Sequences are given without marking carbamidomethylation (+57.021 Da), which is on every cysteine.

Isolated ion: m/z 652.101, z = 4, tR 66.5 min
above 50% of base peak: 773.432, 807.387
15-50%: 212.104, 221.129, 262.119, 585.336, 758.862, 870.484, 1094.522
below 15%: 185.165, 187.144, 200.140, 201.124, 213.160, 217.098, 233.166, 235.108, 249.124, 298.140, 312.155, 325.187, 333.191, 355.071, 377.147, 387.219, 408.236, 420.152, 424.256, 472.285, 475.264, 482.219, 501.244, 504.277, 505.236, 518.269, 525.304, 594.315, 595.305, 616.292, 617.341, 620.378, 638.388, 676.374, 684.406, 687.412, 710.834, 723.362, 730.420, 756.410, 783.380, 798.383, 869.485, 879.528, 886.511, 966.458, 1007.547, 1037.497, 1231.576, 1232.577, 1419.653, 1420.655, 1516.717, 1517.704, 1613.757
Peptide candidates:
  VLTPNLVAALPPSTHGAGWQLFCR [99%]
Chemical formula: C119H185N33O31S; Matched intensity: 38%; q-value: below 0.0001; Source protein: Proprotein convertase subtilisin/kexin type 9 (PCSK9, Q8NBP7)
Marked peaks: 807.387 = y14 2+ | 1094.522 = y9 | 758.862 = y13 2+ | 325.187 = internal PNL | 185.165 = a2 | 638.388 = b6 | 595.305 = y4 | 525.304 = b5 | 424.256 = internal PNLV | 1232.577 = y10 13C | 1231.576 = y10 | 482.219 = y3 | 620.378 = b6-H2O | 966.458 = y7 | 616.292 = y10 2+ | 1420.655 = y12 13C | 1419.653 = y12 | 1037.497 = y8 | 1613.757 = y14 | 723.362 = y5 | 1516.717 = y13 | 213.160 = b2 | 879.528 = b9 | 798.383 = y14-H2O 2+

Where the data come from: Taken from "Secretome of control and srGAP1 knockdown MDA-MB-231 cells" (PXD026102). Species sampled: Homo sapiens. Experimental condition: strain: MDA-MB-231; material: conditioned medium (secretome); health: breast cancer; time: 48 h conditioning. Enzyme: trypsin. Acquired on Q Exactive HF.